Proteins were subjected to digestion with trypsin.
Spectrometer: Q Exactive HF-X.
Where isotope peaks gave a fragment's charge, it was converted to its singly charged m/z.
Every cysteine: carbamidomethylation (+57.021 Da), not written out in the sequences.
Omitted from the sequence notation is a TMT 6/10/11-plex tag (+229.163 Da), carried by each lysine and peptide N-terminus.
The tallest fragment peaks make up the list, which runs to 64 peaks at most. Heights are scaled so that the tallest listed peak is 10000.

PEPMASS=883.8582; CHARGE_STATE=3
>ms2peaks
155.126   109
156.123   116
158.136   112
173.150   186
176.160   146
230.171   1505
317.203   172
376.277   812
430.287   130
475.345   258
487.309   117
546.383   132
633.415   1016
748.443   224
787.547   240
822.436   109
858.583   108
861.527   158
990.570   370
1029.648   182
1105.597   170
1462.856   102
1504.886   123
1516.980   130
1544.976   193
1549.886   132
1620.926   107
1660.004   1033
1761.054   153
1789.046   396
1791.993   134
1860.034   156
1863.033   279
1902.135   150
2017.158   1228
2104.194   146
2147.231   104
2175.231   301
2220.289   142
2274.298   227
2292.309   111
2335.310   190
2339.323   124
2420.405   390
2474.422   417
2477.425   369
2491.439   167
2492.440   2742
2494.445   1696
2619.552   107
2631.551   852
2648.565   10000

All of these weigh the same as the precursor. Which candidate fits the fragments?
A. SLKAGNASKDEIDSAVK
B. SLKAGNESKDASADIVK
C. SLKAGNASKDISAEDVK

It's A: SLKAGNASKDEIDSAVK.

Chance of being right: 99%
Peak assignments:
intact tag: 230.171
b1: 317.203
y1: 376.277
b2: 430.287
y2: 475.345
y3: 546.383
y4: 633.415
y5: 748.443
b3: 787.547
b4: 858.583
y6: 861.527
y7: 990.570
b6: 1029.648
y8: 1105.597
y9: 1462.856
a9: 1516.980
b9: 1544.976
y10: 1549.886
y11: 1620.926
b10: 1660.004
a11: 1761.054
b11: 1789.046
y13: 1791.993
y14: 1863.033
b12: 1902.135
b13: 2017.158
b14: 2104.194
a15: 2147.231
b15: 2175.231
y15: 2220.289
b16: 2274.298